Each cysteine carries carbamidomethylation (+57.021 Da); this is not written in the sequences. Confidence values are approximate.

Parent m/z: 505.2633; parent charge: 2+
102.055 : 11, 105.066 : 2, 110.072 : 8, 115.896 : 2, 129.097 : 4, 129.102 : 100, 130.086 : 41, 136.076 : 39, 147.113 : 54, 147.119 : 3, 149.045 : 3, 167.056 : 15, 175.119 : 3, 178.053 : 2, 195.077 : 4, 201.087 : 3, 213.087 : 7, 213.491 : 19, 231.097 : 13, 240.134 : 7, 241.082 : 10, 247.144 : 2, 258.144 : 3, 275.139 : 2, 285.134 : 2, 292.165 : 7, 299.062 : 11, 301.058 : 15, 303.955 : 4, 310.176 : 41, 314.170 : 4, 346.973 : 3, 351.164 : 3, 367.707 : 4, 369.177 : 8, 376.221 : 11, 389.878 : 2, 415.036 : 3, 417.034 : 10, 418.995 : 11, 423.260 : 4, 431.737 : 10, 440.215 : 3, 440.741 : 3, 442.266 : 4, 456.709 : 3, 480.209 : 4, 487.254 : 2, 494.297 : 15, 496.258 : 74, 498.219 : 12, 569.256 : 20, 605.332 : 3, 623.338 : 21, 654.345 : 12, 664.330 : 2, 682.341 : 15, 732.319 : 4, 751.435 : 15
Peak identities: {"y1": 147.113, "y2": 310.176, "y3": 423.260, "y4": 494.297, "y5": 623.338, "y6": 751.435, "y6^2": 376.221, "y7^2": 440.741, "y1-18": 129.102, "y1-17": 130.086, "y2-18": 292.165, "y5-18": 605.332, "y6-17^2": 367.707, "y7-18^2": 431.737, "b2-18": 241.082, "b3-18": 369.177, "b4-18": 498.219, "b5-18": 569.256, "b5-18^2": 285.134, "b6-18": 682.341, "a1": 102.055, "a2": 231.097, "prec-18^2": 496.258, "internal-EA": 201.087, "internal-EK-18": 240.134, "internal-EK": 258.144, "internal-EAI": 314.170, "internal-KEAI": 442.266, "immonium Y": 136.076}
Best candidate: EEKEAIYK 99%
Modifications: none
Monoisotopic mass: 1008.5128 Da
Precursor mass error: -0.7 ppm
Cleavages seen: 7 of 7
Source protein: ATP-dependent DNA/RNA helicase DHX36 (Dhx36, Q8VHK9)
Protein positions: 426-433
Species: Mus musculus
Neutral mass: 1008.512 Da

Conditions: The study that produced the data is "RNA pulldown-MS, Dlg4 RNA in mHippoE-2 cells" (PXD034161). organism=Mus musculus. Sample details: strain: mHippoE-2; material: hippocampal cell line lysate; extract: RNA pulldown, streptavidin-agarose, biotin elution. The proteins had been digested by trypsin. For these measurements the instrument was Q Exactive HF.